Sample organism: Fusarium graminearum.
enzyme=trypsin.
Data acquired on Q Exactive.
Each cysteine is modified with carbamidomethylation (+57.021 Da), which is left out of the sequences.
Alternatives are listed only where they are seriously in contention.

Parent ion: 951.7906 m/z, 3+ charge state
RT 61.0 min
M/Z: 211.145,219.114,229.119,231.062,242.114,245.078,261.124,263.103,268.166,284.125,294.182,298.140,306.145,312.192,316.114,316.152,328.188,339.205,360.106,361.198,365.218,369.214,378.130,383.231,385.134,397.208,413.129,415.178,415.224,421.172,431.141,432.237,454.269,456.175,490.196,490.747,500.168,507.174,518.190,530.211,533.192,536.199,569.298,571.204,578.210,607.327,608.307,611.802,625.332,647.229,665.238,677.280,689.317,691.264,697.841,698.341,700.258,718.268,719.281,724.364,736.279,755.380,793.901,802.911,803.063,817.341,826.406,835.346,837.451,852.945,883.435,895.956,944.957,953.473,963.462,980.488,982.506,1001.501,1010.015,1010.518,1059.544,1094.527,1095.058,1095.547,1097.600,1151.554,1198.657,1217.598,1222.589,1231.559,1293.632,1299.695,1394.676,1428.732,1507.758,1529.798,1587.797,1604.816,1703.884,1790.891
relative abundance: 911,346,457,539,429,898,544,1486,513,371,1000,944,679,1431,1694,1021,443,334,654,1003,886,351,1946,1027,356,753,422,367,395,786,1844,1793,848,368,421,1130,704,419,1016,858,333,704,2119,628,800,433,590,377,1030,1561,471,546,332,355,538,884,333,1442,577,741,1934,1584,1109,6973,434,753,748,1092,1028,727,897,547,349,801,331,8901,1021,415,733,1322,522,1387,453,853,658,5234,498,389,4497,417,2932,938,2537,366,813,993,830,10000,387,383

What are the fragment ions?
- y_2+ +WR, 361.20
- y_3+ +A, 432.24
- y_4+ +H, 569.30
- y_5+ +W, 755.38
- y_6+ +A, 826.41
- y_7+ +G, 883.44
- y_8+ +P, 980.49
- y_8++, 490.75
- y_9+ +N, 1094.53
- y_10+ +G, 1151.55
- y_11+ +A, 1222.59
- y_11++, 611.80
- y_12+ +A, 1293.63
- y_13+ +T, 1394.68
- y_13++, 697.84
- y_14+ +L, 1507.76
- y_15+ +P, 1604.82
- y_15++, 802.91
- y_16+ +V, 1703.88
- y_17+ +S, 1790.89
- y_17++, 895.96
- y_18++ +D, 953.47
- y_19++ +L, 1010.02
- y_20++ +V, 1059.54
- y_21++ +A, 1095.06
- b_3+ +SAF, 306.15
- b_4+ +D, 421.17
- b_5+ +D, 536.20
- b_6+ +E, 665.24
- b_7+ +A, 736.28
- b_8+ +V, 835.35
- y_8-NH3+, 963.46
- y_15-NH3+, 1587.80
- y_15-H2O++, 793.90
- y_18-NH3++, 944.96
- y_19-NH3++, 1001.50
- b_5-H2O+, 518.19
- b_6-H2O+, 647.23
- b_7-H2O+, 718.27
- b_8-H2O+, 817.34
- b_12-H2O+, 1231.56
- int PL, 211.15
- int AF, 219.11
- int LD, 229.12
- int DD, 231.06
- int DE, 245.08
- int FD, 263.10
- int PLT-H2O, 294.18
- int LDS-H2O, 298.14
- int PLT, 312.19
- int DEA, 316.11
- int LDS, 316.15
- int VLD, 328.19
- int DDE, 360.11
- int FDD, 378.13
- int PLTA, 383.23
- int DDEA, 431.14
- int PLTAA, 454.27
- int FDDE, 507.17
- y_13++ M+1, 698.34
- y_19++ M+1, 1010.52

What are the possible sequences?
SAFDDEAVLDSVPLTAAGNPGAWHAWR
Reliability: 99%
Further peaks fit a co-eluting peptide: TTGITETTFIIGDLTYR, 2+, precursor 951.50. Ions: y_6+ 724.36, y_7+ 837.45, y_9+ 1097.60, y_11+ 1299.70, y_12+ 1428.73